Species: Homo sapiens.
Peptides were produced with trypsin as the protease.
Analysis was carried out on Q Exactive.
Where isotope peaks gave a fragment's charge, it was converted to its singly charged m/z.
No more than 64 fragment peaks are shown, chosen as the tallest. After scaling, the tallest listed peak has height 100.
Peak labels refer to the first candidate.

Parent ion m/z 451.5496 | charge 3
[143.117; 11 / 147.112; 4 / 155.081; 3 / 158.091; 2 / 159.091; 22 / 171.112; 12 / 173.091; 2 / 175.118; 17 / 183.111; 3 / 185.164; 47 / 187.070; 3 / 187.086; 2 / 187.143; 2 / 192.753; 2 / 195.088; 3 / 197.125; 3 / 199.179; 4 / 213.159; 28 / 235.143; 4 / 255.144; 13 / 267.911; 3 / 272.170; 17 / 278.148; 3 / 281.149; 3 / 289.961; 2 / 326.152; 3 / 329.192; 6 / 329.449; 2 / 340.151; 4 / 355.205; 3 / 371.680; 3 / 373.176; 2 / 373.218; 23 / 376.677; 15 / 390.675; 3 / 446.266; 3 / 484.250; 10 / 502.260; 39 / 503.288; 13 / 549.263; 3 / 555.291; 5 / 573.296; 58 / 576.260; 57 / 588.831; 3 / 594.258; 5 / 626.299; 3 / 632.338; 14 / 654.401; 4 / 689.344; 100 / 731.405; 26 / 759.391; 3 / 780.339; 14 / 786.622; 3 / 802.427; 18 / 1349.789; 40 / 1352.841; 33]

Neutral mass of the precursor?
The calculation (m/z − 1.00728) × 3 returns 1351.627 Da.

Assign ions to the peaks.
PG internal = 155.081, y1-NH3 = 158.091, imm W = 159.091, a2 = 171.112, y1 = 175.118, GH internal = 195.088, y2-NH3 = 255.144, y2 = 272.170, y5-H2O^2 = 278.148, y3-H2O = 355.205, y6-NH3^2 = 371.680, y3 = 373.218, b8^2 = 390.675, y4-H2O = 484.250, y4 = 502.260, y10^2 = 549.263, y5-H2O = 555.291, y5 = 573.296, b7 = 594.258, y12^2 = 626.299, b8 = 780.339

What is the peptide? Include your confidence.
TPGHGSGWAETPR
Match confidence: 99%

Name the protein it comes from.
Splicing factor 3B subunit 1 (SF3B1, O75533), residues 303 to 315.

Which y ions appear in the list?
y1, y2, y3, y4, y5, y10 and y12.